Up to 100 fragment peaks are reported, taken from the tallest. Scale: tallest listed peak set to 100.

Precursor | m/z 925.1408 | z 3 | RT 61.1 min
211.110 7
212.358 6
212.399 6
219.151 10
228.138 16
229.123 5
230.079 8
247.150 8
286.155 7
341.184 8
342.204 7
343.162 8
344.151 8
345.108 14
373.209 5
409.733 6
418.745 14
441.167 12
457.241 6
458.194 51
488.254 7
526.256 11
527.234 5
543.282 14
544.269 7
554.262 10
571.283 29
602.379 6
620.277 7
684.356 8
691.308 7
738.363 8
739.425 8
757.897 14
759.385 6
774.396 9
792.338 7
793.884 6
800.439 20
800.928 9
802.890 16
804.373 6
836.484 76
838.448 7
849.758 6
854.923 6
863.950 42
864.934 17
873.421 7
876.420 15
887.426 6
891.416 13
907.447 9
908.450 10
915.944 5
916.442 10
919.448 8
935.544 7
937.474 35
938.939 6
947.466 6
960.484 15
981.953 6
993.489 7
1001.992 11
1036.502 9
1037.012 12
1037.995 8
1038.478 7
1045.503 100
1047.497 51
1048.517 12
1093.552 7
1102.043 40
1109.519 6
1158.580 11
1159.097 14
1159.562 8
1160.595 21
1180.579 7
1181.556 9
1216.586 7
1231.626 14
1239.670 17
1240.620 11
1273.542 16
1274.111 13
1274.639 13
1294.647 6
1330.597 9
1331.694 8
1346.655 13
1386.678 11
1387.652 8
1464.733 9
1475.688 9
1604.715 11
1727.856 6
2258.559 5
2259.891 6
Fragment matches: 739.425 = y6; 836.484 = y7 +P; 418.745 = y7^2; 935.544 = y8 +V; 1386.678 = y12; 757.897 = y13^2 +K; 863.950 = y15^2 +PD; 937.474 = y16^2 +F; 1001.992 = y17^2 +E; 1045.503 = y18^2 +S; 1102.043 = y19^2 +I; 1158.580 = y20^2 +L; 887.426 = y23^3 +NDD; 228.138 = b2 +IN; 343.162 = b3 +D; 458.194 = b4 +D; 571.283 = b5 +L; 684.356 = b6 +I; 1047.497 = b9 +SEF; 1387.652 = b12 +PDK; 409.733 = y7-H2O^2; 854.923 = y15-H2O^2; 993.489 = y17-NH3^2; 1036.502 = y18-H2O^2; 1037.012 = y18-NH3^2; 1093.552 = y19-NH3^2; 211.110 = b2-NH3; 441.167 = b4-NH3; 919.448 = precursor-NH3^3; 230.079 = internal ND; 341.184 = internal PDK; 342.204 = internal DLI; 488.254 = internal FPDK
Candidate: INDDLISEFPDKFGSC[Carbamidomethyl]VPHTTRPK
Probability correct: 0.99
Modifications: carbamidomethylation on C16; Chemical formula: C122H189N33O39S; Precursor mass error: +16.7 ppm; Intensity explained: 51%; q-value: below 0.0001

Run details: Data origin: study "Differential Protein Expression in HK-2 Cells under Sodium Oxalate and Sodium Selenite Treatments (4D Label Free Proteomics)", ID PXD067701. Sample organism: Homo sapiens. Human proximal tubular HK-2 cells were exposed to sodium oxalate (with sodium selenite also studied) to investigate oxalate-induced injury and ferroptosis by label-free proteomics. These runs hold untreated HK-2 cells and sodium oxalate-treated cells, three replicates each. Experimental condition: strain: HK-2; material: cells. The protease used was trypsin. Instrument: Q Exactive, HCD.